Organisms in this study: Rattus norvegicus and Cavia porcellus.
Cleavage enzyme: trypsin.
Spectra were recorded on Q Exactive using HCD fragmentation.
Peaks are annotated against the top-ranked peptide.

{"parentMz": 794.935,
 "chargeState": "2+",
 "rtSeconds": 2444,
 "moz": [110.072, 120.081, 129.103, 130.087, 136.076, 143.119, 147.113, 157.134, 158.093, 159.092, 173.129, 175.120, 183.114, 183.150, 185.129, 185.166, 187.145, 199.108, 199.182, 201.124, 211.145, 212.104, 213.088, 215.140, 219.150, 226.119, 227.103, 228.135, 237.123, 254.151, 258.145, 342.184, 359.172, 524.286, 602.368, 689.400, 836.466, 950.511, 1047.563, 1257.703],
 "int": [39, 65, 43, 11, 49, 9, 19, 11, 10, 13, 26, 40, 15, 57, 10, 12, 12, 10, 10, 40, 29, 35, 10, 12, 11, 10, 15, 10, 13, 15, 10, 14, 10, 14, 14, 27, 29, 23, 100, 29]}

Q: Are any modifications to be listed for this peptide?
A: No, there is none to report.

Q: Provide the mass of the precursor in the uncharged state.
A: The m/z less the proton mass (1.00728), all multiplied by 2, is 1587.855 Da.

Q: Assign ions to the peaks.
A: 1047.563 y9 | 120.081 imm F | 183.150 internal PL-28 | 175.120 y1 | 201.124 b2 | 212.104 internal PN | 211.145 internal PL | 836.466 y7 | 1257.703 y11 | 689.400 y6 | 173.129 a2 | 950.511 y8 | 183.114 b2-18 | 602.368 y5 | 524.286 y9(2+) | 342.184 internal MPL | 359.172 internal PNF | 158.093 y1-17 | 228.135 internal LN

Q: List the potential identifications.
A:
  ISMPLPNFSSLNLR | 99%

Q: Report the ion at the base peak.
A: The ion observed at m/z 1047.563 is y9. It represents the last 9 residues (PNFSSLNLR), charge 1+.